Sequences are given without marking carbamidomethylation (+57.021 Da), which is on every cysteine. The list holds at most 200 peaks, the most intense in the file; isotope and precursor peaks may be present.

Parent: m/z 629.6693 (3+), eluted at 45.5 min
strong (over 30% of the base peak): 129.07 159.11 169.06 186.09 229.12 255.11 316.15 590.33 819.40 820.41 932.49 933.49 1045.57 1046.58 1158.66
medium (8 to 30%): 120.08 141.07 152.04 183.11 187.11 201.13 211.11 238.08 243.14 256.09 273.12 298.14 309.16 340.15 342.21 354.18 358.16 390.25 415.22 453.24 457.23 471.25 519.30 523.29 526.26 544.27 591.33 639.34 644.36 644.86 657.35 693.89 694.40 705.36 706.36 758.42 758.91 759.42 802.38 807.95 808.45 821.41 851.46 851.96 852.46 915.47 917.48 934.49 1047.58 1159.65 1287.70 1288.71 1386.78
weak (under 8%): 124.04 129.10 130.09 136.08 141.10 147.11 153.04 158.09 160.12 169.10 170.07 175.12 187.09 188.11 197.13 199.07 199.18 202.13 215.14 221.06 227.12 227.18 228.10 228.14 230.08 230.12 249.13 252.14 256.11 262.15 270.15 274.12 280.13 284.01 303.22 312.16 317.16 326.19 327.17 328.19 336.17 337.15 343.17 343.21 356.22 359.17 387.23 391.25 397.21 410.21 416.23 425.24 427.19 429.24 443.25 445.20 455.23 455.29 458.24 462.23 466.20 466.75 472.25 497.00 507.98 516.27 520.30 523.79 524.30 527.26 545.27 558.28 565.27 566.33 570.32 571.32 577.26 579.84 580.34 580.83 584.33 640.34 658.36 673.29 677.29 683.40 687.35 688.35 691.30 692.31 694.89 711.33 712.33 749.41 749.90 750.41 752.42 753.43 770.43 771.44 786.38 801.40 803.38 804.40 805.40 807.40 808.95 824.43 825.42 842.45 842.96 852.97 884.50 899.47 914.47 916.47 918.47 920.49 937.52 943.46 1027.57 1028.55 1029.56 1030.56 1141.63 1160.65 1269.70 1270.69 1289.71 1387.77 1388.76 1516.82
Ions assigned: 147.11 y1 | 303.22 y2 | 390.25 y3 | 519.30 y4 | 590.33 y5 | 705.36 y6 | 819.40 y7 | 410.21 y7²⁺ | 932.49 y8 | 466.75 y8²⁺ | 1045.57 y9 | 523.29 y9²⁺ | 1158.66 y10 | 579.84 y10²⁺ | 1287.70 y11 | 644.36 y11²⁺ | 1386.78 y12 | 693.89 y12²⁺ | 758.42 y13²⁺ | 807.95 y14²⁺ | 851.46 y15²⁺ | 186.09 b2 | 273.12 b3 | 129.10 y1-H2O | 130.09 y1-NH3 | 687.35 y6-H2O | 801.40 y7-H2O | 802.38 y7-NH3 | 914.47 y8-H2O | 915.47 y8-NH3 | 1027.57 y9-H2O | 1028.55 y9-NH3 | 1141.63 y10-NH3 | 1269.70 y11-H2O | 749.41 y13-H2O²⁺ | 749.90 y13-NH3²⁺ | 169.06 b2-NH3 | 255.11 b3-H2O | 256.09 b3-NH3 | 354.18 b4-H2O | 711.33 b7-H2O | 712.33 b7-NH3 | 824.43 b8-H2O | 937.52 b9-H2O | 158.09 a2 | 159.11 int(SV-CO) | 169.10 int(SV-H2O) | 187.11 int(SV) | 199.18 int(IL-CO) | 201.13 int(VE-CO) | 211.11 int(VE-H2O) | 215.14 int(EI-CO) | 227.18 int(IL) | 228.14 int(LN) | 229.12 int(VE) | 230.08 int(ND) | 243.14 int(EI) | 298.14 int(SVE-H2O) | 316.15 int(SVE) | 328.19 int(VEV) | 340.15 int(EVE-H2O) | 342.21 int(VEI) | 343.17 int(LND) | 356.22 int(EIL) | 358.16 int(EVE) | 415.22 int(SVEV) | 455.29 int(VEIL) | 457.23 int(VEVE) | 471.25 int(EVEI) | 160.12 int(SV-CO)+i | 170.07 b2-NH3+i | 187.09 b2+i | 188.11 int(SV)+i | 202.13 int(VE-CO)+i | 230.12 int(VE)+i | 274.12 b3+i | 317.16 int(SVE)+i | 343.21 int(VEI)+i | 359.17 int(EVE)+i | 391.25 y3+i | 416.23 int(SVEV)+i | 458.24 int(VEVE)+i | 472.25 int(EVEI)+i | 520.30 y4+i | 523.79 y9²⁺+i | 524.30 y9²⁺+2i | 580.34 y10²⁺+i | 580.83 y10²⁺+2i | 591.33 y5+i | 644.86 y11²⁺+i | 706.36 y6+i | 758.91 y13²⁺+i | 759.42 y13²⁺+2i | 803.38 y7-NH3+i | 808.45 y14²⁺+i | 820.41 y7+i | 821.41 y7+2i | 825.42 b8-H2O+i | 851.96 y15²⁺+i | 852.46 y15²⁺+2i | 852.97 y15²⁺+3i | 916.47 y8-NH3+i | 933.49 y8+i | 934.49 y8+2i | 1029.56 y9-NH3+i | 1030.56 y9-NH3+2i | 1046.58 y9+i | 1047.58 y9+2i | 1288.71 y11+i | 1289.71 y11+2i | 1387.77 y12+i
Best candidate: GQSVEVEILLNDAESRK
Assignment confidence: secure, 99%
Molecular formula: C79H135N23O30
Monoisotopic mass: 1885.9745 Da
Matched intensity: 77%
Bond coverage: 15 of 16
Source protein: Vacuolar protein sorting-associated protein 26B (VPS26B, Q4G0F5)
Location: 7-23
Neutral mass: 1885.986 Da
Residues whose order the peaks leave open: G1-Q2

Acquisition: Sampled organism(s): Homo sapiens. Fragmentation by HCD.